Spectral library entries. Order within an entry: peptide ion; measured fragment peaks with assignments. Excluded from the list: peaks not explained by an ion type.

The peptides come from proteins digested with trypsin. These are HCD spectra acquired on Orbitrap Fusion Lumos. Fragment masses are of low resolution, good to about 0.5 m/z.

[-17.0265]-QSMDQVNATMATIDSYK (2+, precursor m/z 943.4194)
330.17 35 b3
397.30 23 y3
445.19 75 b4
446.25 20 b4 13C
512.31 33 y4
555.22 26 b5-18
573.22 75 b5
574.29 30 b5 13C
672.31 49 b6
726.41 34 y6
797.46 35 y7
857.38 30 b8
928.47 35 y8
1029.49 47 y9
1030.46 21 y9 13C
1100.59 41 y10
1214.59 100 y11
1215.59 55 y11 13C
1313.70 38 y12
Conf.: almost certain

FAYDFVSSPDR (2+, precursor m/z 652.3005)
175.09 14 y1
191.11 40 a2
219.11 40 b2
370.19 10 y3-17
382.24 5 b3
387.23 12 y3
474.26 26 y4
475.19 5 y4 13C
479.30 5 b4-18
497.27 18 b4
544.22 4 y5-17
561.31 100 y5
562.25 21 y5 13C
616.37 5 a5
644.35 4 b5
660.32 70 y6
661.35 17 y6 13C
807.46 74 y7
808.45 29 y7 13C
922.46 83 y8
923.46 34 y8 13C
1067.61 4 y9-18
1085.50 82 y9
1086.49 41 y9 13C
1156.57 24 y10
1157.55 15 y10 13C
Conf.: almost certain

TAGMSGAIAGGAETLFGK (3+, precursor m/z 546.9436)
173.06 12 b2
204.15 20 y2
345.23 14 b8^2
351.24 28 y3
464.36 13 y4
558.28 41 b7-18
559.24 13 b7-18 13C
565.42 31 y5
576.32 44 b7
577.30 12 b7 13C
588.40 57 b14^2
671.34 13 b8-18
689.36 29 b8
694.43 30 y6
695.43 16 y6 13C
765.44 16 y7
822.47 34 y8
823.47 15 y8 13C
879.51 100 y9
880.49 51 y9 13C
950.52 47 y10
951.50 27 y10 13C
Conf.: almost certain